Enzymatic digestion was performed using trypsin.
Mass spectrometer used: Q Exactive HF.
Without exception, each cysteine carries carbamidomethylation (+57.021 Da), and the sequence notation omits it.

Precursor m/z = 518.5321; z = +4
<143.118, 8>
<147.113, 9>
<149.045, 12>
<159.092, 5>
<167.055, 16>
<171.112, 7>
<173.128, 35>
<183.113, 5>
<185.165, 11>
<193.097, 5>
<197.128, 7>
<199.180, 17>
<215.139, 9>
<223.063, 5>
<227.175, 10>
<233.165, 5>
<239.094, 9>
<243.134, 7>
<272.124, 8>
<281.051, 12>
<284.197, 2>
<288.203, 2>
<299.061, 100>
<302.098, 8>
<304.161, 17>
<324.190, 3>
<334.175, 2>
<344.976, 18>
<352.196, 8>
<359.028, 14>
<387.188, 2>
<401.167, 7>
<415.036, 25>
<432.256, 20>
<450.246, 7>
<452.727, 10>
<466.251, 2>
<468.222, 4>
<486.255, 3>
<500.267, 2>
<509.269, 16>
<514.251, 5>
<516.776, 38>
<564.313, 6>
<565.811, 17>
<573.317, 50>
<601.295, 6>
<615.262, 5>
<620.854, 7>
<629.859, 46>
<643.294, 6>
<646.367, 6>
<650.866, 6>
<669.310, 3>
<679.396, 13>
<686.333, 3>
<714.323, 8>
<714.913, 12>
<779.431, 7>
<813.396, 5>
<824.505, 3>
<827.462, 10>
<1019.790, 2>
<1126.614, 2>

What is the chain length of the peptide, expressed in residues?
It contains 18 residues.

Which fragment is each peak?
573.317 → y9++
629.859 → y10++
516.776 → y8++
432.256 → y3
679.396 → y11++
714.913 → y12++
147.113 → y1
352.196 → y5++
779.431 → y13++
620.854 → y10-H2O++
643.294 → b6
564.313 → y9-H2O++
514.251 → b5
813.396 → b8
486.255 → a5
466.251 → y7++
284.197 → internal-AVI

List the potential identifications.
VGEEVEAVILTLDRDERK
Estimated confidence: 99%